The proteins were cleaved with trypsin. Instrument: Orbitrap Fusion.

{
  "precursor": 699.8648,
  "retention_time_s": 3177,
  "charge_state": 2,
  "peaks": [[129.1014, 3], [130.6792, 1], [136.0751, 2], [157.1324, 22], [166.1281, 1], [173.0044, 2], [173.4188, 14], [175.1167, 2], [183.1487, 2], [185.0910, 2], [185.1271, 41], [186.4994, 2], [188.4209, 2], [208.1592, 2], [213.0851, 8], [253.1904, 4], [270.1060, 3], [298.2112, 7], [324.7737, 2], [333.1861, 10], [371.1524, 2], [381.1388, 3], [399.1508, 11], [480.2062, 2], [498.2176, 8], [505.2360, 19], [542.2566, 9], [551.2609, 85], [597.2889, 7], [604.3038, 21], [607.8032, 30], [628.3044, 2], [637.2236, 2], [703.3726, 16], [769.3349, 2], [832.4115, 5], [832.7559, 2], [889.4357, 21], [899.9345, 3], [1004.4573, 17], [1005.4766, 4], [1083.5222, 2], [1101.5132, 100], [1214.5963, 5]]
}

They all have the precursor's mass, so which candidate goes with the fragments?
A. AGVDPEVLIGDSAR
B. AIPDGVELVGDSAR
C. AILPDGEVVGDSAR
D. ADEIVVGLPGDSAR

It's C: AILPDGEVVGDSAR. Counting the matched b and y ions gives 3 for A, 7 for B, 14 for C and 3 for D.

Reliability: 0.99
Explained peaks: 175.1167 y1, 333.1861 y3, 505.2360 y5, 604.3038 y6, 703.3726 y7, 832.4115 y8, 889.4357 y9, 1004.4573 y10, 1101.5132 y11, 551.2609 y11²⁺, 1214.5963 y12, 607.8032 y12²⁺, 185.1271 b2, 298.2112 b3, 542.2566 y11-H2O²⁺, 157.1324 a2, 185.0910 int. PD-CO, 213.0851 int. PD, 270.1060 int. PDG, 399.1508 int. PDGE, 498.2176 int. PDGEV, 597.2889 int. PDGEVV